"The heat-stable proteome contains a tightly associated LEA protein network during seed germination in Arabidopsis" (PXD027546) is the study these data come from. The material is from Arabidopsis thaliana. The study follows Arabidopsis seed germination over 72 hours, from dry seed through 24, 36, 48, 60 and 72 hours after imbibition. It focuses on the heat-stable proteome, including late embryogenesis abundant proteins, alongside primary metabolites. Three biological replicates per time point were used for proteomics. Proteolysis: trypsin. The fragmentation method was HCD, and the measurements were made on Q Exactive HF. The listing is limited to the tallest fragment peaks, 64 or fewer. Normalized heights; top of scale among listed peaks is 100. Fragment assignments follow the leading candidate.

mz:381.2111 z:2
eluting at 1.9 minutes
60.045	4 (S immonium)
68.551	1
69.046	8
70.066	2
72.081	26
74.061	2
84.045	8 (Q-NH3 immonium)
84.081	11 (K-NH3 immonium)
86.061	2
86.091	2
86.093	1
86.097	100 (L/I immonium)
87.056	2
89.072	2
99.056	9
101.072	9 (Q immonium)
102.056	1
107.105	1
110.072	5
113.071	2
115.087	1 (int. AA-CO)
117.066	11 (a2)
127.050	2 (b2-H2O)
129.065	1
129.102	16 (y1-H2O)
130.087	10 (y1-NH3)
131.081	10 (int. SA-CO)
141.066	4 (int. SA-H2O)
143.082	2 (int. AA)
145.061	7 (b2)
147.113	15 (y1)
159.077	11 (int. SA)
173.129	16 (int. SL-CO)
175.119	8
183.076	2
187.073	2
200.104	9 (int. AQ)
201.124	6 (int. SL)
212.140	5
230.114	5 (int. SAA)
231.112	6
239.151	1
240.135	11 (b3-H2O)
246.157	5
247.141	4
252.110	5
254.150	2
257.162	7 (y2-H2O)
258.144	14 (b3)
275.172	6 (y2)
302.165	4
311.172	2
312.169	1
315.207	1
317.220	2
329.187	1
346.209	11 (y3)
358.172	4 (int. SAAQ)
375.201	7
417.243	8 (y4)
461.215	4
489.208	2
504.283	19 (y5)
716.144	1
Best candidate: GSLSAAQK, 0.99
Calculated mass: 760.4079 Da; Organism: Arabidopsis thaliana; Residues whose order the peaks leave open: G1-S2